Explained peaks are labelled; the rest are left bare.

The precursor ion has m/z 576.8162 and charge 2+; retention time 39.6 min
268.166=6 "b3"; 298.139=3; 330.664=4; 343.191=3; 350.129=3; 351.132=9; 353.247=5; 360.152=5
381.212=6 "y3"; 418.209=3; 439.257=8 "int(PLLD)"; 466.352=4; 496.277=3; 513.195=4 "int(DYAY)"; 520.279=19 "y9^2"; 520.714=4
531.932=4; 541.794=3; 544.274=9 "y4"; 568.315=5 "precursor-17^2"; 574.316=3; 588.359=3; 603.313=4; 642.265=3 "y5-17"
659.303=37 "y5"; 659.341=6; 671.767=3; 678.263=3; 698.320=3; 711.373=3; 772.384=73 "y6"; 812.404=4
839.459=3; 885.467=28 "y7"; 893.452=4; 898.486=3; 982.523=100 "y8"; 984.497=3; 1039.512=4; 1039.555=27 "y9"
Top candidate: LGPLLDYAYK (prob. 99%)
Modifications: none
Molecular formula: C56H85N11O15
Mass error: -4.2 ppm
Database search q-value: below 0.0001
From protein: Thiol:disulfide interchange protein DsbD (CCNA_00217, A0A0H3C693)
Organism: Caulobacter vibrioides
Residues whose order the peaks leave open: A8-K10

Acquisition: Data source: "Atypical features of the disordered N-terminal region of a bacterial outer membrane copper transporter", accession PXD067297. The biological material was derived from Caulobacter vibrioides NA1000. Sample details: strain: NA1000; medium: PYE. The protease here was trypsin. What were the spectra measured on? timsTOF Pro.